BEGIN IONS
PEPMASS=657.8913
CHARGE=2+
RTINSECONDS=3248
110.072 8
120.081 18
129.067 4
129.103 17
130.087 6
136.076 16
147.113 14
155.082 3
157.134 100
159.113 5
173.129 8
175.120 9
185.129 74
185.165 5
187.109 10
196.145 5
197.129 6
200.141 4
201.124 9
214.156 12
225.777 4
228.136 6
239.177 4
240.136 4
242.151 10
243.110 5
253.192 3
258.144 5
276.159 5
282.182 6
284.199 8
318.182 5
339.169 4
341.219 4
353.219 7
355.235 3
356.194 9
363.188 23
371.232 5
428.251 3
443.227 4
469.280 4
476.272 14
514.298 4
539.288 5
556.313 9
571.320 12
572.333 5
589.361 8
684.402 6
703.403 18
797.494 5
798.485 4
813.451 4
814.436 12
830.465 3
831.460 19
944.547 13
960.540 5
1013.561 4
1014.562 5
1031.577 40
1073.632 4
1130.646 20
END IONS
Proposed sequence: AIVSLQNLLSEK, about even / AIVSLQNLISEK, about even
The I/L forms fit the peaks equally well.
Interpreted peaks (best match): y1-H2O (129.103) | y1-NH3 (130.087) | y1 (147.113) | a2 (157.134) | int(VS-CO) (159.113) | int(SL-CO) (173.129) | b2 (185.129) | int(VS) (187.109) | int(NL-CO) (200.141) | int(SL) (201.124) | int(LQ-CO) (214.156) | int(NL) (228.136) | int(LQ) (242.151) | int(QN) (243.110) | y2-H2O (258.144) | y2 (276.159) | b3 (284.199) | int(NLL) (341.219) | b4-H2O (353.219) | int(LQN) (356.194) | y3 (363.188) | b4 (371.232) | int(VSLQ) (428.251) | int(SLQN) (443.227) | int(LQNL) (469.280) | y4 (476.272) | y5-NH3 (572.333) | y5 (589.361) | y6 (703.403) | y7-H2O (813.451) | y7-NH3 (814.436) | y7 (831.460) | y8 (944.547) | y9-H2O (1013.561) | y9-NH3 (1014.562) | y9 (1031.577) | y10 (1130.646)

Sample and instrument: The proteins had been digested by trypsin. The technique used to fragment the peptides was HCD.